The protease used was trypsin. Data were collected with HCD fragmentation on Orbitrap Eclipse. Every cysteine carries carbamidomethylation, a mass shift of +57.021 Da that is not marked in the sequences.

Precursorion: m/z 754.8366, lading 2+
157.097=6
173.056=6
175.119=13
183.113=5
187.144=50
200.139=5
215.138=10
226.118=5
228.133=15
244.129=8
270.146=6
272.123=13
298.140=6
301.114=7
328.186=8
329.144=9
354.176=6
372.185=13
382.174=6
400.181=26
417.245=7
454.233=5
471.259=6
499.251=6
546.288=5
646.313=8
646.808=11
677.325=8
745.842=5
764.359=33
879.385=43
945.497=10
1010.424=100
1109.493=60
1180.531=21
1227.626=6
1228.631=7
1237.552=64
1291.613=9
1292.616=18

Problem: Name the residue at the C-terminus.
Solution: Arginine (R)

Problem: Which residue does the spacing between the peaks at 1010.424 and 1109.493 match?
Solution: Gap of 99.069 observed, consistent with residue mass 99.068 for valine (V).

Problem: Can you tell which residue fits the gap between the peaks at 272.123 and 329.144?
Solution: Between the peaks lies a gap of 57.021, matching glycine (G), for which the residue mass is 57.021.

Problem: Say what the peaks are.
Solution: 175.119 (y1 +R), 417.245 (y3 +LE), 546.288 (y4 +E), 677.325 (y5 +M), 764.359 (y6 +S), 879.385 (y7 +D), 1010.424 (y8 +M), 1109.493 (y9 +V), 1180.531 (y10 +A), 1237.552 (y11 +G), 173.056 (b2 +DG), 272.123 (b3 +V), 329.144 (b4 +G), 400.181 (b5 +A), 499.251 (b6 +V), 382.174 (b5-H2O), 244.129 (a3), 372.185 (a5), 471.259 (a6), 157.097 (int. GV), 228.133 (int. VGA)

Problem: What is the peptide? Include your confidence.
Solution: DGVGAVMDSMELER
Probability: 99%

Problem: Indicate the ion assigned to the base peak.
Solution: That's y8 at m/z 1010.424, in other words the last 8 residues (MDSMELER), charge 1+.

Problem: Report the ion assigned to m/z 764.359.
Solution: What appears at m/z 764.359 is y6, namely the last 6 residues (SMELER), charge 1+.